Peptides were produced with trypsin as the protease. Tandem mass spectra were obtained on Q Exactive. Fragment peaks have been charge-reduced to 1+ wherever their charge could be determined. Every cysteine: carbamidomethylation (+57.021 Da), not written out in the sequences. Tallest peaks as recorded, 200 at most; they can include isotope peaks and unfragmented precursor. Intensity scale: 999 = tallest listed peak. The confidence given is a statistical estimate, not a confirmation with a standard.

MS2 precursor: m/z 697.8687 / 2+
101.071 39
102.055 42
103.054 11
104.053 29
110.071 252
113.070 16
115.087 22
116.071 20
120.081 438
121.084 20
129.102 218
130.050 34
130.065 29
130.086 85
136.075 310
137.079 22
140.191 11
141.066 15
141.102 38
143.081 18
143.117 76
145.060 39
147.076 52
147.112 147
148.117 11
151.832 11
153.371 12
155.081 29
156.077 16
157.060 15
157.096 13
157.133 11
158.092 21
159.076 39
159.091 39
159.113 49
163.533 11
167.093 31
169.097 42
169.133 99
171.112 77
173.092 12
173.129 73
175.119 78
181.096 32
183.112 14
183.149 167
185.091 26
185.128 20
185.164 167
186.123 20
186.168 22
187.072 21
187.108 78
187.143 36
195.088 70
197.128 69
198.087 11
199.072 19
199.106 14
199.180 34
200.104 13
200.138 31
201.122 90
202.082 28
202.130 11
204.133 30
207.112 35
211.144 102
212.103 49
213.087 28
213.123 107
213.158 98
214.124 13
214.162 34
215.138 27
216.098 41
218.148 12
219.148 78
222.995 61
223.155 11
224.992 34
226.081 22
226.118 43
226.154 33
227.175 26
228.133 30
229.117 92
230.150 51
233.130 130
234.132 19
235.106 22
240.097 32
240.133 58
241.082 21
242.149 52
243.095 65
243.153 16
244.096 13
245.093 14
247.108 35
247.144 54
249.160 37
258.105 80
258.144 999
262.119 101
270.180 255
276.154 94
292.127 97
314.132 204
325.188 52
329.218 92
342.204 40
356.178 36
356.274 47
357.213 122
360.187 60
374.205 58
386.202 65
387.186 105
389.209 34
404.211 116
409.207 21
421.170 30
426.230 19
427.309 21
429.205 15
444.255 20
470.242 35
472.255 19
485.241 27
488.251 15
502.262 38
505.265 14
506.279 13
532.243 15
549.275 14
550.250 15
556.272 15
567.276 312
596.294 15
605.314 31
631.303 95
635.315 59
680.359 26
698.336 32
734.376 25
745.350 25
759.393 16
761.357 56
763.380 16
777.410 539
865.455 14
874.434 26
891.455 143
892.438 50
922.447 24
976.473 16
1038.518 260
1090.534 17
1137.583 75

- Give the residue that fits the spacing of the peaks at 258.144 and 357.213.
  The peaks are 99.069 apart, matching valine (V) with residue mass 99.068.

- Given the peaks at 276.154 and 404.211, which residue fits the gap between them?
  Here the gap is 128.057, a match for glutamine (Q) with its residue mass of 128.059.

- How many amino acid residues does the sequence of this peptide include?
  A total of 12 residues.

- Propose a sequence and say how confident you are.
  SGLVFNPIYQEK, confident, 99%

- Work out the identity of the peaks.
  258.144 = b3, 777.410 = y6, 120.081 = imm(F), 567.276 = y4, 136.075 = imm(Y), 1038.518 = y8, 270.180 = GLV internal, 129.102 = y1-18, 183.149 = PI-28 internal, 185.164 = LV-28 internal, 147.112 = y1, 891.455 = y7, 357.213 = b4, 404.211 = y3, 387.186 = y3-17, 211.144 = PI internal, 262.119 = FN internal, 213.158 = LV internal, 292.127 = YQ internal, 631.303 = PIYQE internal, 276.154 = y2, 329.218 = a4, 130.086 = y1-17, 258.105 = QE internal, 219.148 = VF-28 internal, 171.112 = GL internal, 143.117 = GL-28 internal, 1137.583 = y9, 386.202 = y3-18, 240.133 = b3-18, 374.205 = PIY internal, 247.144 = VF internal, 325.188 = NPI internal, 230.150 = a3, 212.103 = NP internal, 102.055 = imm(E), 101.071 = imm(Q), 145.060 = b2, 502.262 = PIYQ internal, 389.209 = y6(2+), 214.162 = LV internal M+1, 240.097 = QE-18 internal, 421.170 = YQE internal, 874.434 = y7-17, 680.359 = y5, 137.079 = imm(Y) M+1, 186.168 = LV-28 internal M+1, 121.084 = imm(F) M+1, 472.255 = FNPI internal, 759.393 = y6-18, 488.251 = NPIY internal, 550.250 = y4-17, 148.117 = y1 M+1

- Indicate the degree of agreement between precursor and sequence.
  The calculated m/z is 697.8694, so the error is -0.9 ppm.

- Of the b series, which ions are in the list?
  b2, b3 and b4.